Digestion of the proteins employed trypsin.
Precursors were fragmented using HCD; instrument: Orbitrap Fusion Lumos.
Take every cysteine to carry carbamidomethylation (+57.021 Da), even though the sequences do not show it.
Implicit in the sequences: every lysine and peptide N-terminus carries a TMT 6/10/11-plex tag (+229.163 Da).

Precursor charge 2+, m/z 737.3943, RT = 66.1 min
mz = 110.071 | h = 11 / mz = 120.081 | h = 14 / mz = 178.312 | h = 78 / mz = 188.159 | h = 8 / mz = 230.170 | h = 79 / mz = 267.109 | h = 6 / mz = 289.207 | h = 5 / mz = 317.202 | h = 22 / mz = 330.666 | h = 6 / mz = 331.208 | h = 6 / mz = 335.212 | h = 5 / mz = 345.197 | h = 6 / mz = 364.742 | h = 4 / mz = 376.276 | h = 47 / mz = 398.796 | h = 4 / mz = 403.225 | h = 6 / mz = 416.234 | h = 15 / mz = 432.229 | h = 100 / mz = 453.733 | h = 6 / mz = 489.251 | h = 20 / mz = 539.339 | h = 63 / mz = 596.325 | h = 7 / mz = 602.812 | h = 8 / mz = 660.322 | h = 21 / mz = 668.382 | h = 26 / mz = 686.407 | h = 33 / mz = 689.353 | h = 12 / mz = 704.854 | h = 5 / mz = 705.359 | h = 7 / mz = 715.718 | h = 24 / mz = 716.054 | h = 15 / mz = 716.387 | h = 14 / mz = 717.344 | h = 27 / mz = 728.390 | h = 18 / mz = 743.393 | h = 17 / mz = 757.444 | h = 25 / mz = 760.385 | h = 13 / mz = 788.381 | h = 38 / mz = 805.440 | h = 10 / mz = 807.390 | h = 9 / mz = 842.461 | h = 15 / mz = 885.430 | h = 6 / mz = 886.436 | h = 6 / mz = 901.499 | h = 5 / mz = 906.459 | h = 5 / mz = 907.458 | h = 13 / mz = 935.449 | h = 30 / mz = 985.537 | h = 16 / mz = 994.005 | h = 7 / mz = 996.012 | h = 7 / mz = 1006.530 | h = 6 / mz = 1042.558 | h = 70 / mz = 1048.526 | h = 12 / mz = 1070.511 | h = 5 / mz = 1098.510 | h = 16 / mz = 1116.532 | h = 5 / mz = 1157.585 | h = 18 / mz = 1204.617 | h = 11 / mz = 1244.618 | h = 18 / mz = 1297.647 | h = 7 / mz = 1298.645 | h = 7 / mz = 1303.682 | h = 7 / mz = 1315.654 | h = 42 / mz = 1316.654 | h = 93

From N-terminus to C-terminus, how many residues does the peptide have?
Its length is 9 residues.

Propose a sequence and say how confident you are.
SDGPMAFYK
Confidence in the match: almost certain, 99%

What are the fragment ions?
b2 at 432.229 | intact tag at 230.170 | y7 at 1042.558 | y2 at 539.339 | y1 at 376.276 | b6 at 788.381 | y3 at 686.407 | b7 at 935.449 | b5 at 717.344 | y4 at 757.444 | b1 at 317.202 | b3 at 489.251 | precursor-H2O 2+ at 728.390 | y8 at 1157.585 | y6 at 985.537 | b8 at 1098.510 | imm F at 120.081 | a6 at 760.385 | a7 at 907.458 | a5 at 689.353 | a8 at 1070.511 | a1 at 289.207
Another precursor seems to contribute: DAPM[+15.9949]FVVGVNEHEYK [z=3] - b2 at 416.234 | b4 at 660.322 | y3 at 668.382 | y4 at 805.440 | b5 at 807.390 | b6 at 906.459 | y6 at 1048.526 | y8 at 1204.617 | y9 at 1303.682